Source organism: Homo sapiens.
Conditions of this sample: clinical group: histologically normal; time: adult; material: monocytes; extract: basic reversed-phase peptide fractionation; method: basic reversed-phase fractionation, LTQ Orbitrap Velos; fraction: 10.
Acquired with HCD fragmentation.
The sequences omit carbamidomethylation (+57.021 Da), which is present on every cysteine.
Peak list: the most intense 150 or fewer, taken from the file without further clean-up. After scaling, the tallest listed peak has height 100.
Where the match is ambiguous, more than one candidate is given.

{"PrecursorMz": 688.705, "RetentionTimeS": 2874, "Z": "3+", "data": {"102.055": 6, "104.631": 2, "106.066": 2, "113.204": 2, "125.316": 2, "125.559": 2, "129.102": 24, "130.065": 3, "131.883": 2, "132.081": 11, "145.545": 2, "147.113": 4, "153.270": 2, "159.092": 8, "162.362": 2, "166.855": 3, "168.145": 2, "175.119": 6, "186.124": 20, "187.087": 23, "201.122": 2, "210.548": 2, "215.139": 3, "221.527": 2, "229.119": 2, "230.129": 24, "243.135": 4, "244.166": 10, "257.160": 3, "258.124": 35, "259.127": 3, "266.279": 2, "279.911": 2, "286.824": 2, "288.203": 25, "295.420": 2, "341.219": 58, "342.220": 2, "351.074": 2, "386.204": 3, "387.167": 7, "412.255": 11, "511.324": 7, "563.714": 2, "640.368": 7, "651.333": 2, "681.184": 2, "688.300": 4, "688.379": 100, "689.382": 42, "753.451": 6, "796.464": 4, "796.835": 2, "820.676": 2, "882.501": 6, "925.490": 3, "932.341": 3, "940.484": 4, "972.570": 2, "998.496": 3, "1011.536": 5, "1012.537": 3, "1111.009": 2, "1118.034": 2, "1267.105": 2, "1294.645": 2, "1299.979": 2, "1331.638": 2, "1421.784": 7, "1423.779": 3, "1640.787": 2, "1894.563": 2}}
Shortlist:
  AWEAGKPLSIEEIEVAPPK | 99%
Modifications: none; Calculated mass: 2063.0939 Da; Cleavages seen: 13 of 18; Stretches of unproven order: A1-W2, A4-K6, P7-S9
Explained peaks: immonium E (102.055), y1-H2O+ (129.102), y1+ (147.113), immonium W (159.092), internal-GK (186.124), internal-LS (201.122), internal-IE-CO (215.139), internal-EV (229.119), a2+ (230.129), internal-IE (243.135), y2+ (244.166), internal-AGK (257.160), b2+ (258.124), b2+ iso1 (259.127), y3+ (341.219), y3+ iso1 (342.220), internal-EAGK (386.204), b3+ (387.167), y4+ (412.255), y5+ (511.324), y6+ (640.368), y7+ (753.451), y8+ (882.501), b9+ (940.484), y9+ (1011.536), y9+ iso1 (1012.537), y13+ (1421.784)